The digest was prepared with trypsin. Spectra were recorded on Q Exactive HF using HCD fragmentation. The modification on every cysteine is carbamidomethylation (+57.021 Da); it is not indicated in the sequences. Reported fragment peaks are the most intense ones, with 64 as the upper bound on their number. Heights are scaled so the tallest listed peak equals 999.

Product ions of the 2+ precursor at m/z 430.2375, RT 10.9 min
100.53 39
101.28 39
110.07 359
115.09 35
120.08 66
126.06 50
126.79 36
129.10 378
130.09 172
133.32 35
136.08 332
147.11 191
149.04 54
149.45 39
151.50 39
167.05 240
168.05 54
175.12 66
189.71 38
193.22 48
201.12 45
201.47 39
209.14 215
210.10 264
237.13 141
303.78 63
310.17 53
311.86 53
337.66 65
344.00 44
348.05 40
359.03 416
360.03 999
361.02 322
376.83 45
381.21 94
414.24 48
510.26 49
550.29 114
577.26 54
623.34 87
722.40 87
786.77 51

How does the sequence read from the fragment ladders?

From precursor m/z 430.2375 and charge 2+, the neutral mass comes to 858.460 Da.

y fragments, read from the C-terminus, starting with one water and one proton (19.018):
y1 147.11: +128.09 = K
y2 310.17: +163.06 = Y
y3 381.21: +71.04 = A
y4 510.26: +129.05 = E
y5 623.34: +113.08 = L/I
y6 722.40: +99.06 = V
Taking the last y ion from MH+ leaves 137.07 = H

Start at 1.007 (a proton) and follow the b series from the N-terminus:
b2 237.13: +236.12 = possibly H + V
b(n) 550.29: +313.16 = an unassigned stretch
Last b ion to MH+ minus water: 291.17 = possibly K + Y

HVIEAYK is the matched peptide, and its calculated mass is 858.460 Da. Note that the steps do not separate L from I.

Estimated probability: 99%
Assignments: y1 (147.11) | y2 (310.17) | y3 (381.21) | y4 (510.26) | y5 (623.34) | y6 (722.40) | b2 (237.13) | b5 (550.29) | y1-18 (129.10) | y1-17 (130.09) | a2 (209.14) | immonium H (110.07) | immonium Y (136.08)